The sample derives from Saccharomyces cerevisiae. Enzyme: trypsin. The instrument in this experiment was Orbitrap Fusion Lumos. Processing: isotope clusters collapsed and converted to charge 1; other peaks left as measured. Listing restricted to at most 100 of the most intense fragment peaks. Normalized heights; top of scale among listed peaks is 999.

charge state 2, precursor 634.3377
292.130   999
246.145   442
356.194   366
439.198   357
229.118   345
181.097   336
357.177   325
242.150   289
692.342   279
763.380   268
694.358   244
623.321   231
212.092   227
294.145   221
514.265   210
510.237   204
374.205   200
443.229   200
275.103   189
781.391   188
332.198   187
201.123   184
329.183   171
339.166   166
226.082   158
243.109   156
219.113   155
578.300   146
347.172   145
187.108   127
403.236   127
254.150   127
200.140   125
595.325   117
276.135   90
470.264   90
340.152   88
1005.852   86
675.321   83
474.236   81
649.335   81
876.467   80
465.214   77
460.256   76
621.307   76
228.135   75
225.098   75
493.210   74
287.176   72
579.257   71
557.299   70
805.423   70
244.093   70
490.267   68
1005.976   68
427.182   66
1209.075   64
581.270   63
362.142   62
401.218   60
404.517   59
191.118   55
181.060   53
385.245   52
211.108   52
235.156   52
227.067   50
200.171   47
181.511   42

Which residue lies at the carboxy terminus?
L/I, that is, leucine or isoleucine.

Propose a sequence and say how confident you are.
YQFALASLQNL (99%)

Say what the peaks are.
246.145: y2
374.205: y3
292.130: b2
439.198: b3
510.237: b4
623.321: b5
694.358: b6
781.391: b7
228.135: y2-H2O
229.118: y2-NH3
356.194: y3-H2O
357.177: y3-NH3
470.264: y4-NH3
557.299: y5-NH3
275.103: b2-NH3
493.210: b4-NH3
763.380: b7-H2O
876.467: b8-H2O
595.325: a5
191.118: int FA-CO
201.123: int SL
219.113: int FA
242.150: int LQ
243.109: int QN
276.135: int QF
329.183: int SLQ
332.198: int FAL
347.172: int QFA
385.245: int LASL
403.236: int FALA
443.229: int SLQN
460.256: int QFAL

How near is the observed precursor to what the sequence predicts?
The theoretical m/z is 634.3377, which gives an error of 0.0 ppm.

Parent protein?
Methionine--tRNA ligase, cytoplasmic (MES1, P00958), residues 80 to 90.

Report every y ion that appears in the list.
y2 and y3.

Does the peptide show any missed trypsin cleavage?
None.